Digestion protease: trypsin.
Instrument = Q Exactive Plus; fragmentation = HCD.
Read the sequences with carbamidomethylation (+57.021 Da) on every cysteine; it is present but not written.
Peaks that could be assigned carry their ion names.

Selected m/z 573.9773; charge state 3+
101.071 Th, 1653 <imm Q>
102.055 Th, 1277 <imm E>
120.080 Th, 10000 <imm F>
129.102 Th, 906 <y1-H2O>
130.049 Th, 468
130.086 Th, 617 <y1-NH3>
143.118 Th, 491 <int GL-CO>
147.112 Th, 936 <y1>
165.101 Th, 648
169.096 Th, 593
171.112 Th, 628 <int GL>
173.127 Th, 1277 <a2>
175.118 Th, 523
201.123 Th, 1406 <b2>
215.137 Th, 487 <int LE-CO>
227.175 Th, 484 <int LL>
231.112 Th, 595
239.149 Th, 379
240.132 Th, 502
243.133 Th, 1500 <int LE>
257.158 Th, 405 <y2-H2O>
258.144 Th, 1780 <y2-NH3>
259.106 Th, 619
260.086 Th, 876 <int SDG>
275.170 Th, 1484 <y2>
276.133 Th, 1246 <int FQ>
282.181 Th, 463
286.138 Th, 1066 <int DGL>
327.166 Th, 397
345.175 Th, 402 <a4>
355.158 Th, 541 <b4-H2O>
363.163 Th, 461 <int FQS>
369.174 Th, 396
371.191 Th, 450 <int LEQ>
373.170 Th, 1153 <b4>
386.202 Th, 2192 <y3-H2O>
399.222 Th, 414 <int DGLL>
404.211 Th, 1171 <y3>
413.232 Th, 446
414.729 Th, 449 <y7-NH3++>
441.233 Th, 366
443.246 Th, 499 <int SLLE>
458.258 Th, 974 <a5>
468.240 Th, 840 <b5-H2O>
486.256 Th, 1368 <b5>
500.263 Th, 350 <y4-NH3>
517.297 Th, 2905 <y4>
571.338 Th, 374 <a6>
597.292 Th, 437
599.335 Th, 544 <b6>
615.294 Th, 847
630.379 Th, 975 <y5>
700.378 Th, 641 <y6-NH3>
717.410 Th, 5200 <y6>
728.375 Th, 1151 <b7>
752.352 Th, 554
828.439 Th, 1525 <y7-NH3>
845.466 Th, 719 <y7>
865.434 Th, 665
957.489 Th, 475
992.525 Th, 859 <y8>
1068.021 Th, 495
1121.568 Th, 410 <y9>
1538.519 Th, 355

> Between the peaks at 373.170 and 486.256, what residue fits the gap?
The spacing comes out at 113.086. That corresponds to leucine or isoleucine (L/I), residue mass 113.084.

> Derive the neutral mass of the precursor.
Applying (m/z − 1.00728) × 3 yields 1718.910 Da.

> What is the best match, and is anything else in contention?
LSDGLLEFQSLLEQK (very high)

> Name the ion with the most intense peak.
m/z 120.080 represents imm F, namely the immonium ion of phenylalanine.

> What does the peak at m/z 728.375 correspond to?
The annotation at m/z 728.375 is b7, which stands for the first 7 residues (LSDGLLE), charge 1+.

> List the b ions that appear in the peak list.
b2, b4, b5, b6 and b7.

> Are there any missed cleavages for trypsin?
None.